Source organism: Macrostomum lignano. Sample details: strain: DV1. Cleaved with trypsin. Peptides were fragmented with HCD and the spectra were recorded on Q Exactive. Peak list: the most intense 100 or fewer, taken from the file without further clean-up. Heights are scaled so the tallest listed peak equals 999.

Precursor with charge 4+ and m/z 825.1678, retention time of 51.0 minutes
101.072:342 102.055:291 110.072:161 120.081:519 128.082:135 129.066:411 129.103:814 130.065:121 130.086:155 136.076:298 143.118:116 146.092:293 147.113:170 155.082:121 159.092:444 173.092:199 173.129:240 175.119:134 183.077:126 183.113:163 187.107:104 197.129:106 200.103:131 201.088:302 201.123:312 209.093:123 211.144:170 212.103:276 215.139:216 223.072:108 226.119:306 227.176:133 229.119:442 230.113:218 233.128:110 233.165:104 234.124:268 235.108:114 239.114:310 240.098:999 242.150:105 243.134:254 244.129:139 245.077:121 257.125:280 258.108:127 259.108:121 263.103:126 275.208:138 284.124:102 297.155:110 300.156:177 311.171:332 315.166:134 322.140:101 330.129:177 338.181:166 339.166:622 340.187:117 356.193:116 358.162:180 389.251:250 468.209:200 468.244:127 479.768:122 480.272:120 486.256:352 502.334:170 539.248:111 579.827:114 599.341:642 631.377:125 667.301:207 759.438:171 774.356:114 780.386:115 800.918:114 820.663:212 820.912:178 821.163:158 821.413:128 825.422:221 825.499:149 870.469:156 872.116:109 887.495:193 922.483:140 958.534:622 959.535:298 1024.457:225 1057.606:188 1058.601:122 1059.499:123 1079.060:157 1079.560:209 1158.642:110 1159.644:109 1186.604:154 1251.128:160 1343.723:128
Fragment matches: 147.11 (y1 +K), 275.21 (y2 +K), 389.25 (y3 +N), 502.33 (y4 +L), 631.38 (y5 +E), 759.44 (y6 +Q), 887.50 (y7 +Q), 958.53 (y8 +A), 479.77 (y8++), 1057.61 (y9 +V), 1158.64 (y10 +T), 579.83 (y10++), 1343.72 (y13 +GGA), 800.92 (y15++ +EQ), 1079.06 (y20++), 257.13 (b2 +QQ), 356.19 (b3 +V), 129.10 (y1-H2O), 130.09 (y1-NH3), 870.47 (y7-NH3), 239.11 (b2-H2O), 240.10 (b2-NH3), 338.18 (b3-H2O), 339.17 (b3-NH3), 468.21 (b4-NH3), 539.25 (b5-NH3), 667.30 (b6-H2O), 780.39 (b7-H2O), 1024.46 (b9-H2O), 101.07 (a1), 820.66 (p-H2O++++), 820.91 (p-NH3++++), 212.10 (int(GAT-H2O)), 230.11 (int(GAT)), 300.16 (int(VEA)), 315.17 (int(ADK)), 330.13 (int(EAE)), 358.16 (int(LED)), 486.26 (int(DKLE)), 102.06 (imm. E), 480.27 (y8++ isotope), 821.16 (p-NH3++++ isotope), 821.41 (p-NH3++++ 2nd isotope), 959.54 (y8 isotope), 1058.60 (y9 isotope), 1079.56 (y20++ isotope), 1159.64 (y10 isotope)
Candidates:
1) QQVEAELEDVADKLEEQGGATVAQQELNKK: 99%
Matched intensity: 52%
Precursor neutral mass: 3296.642 Da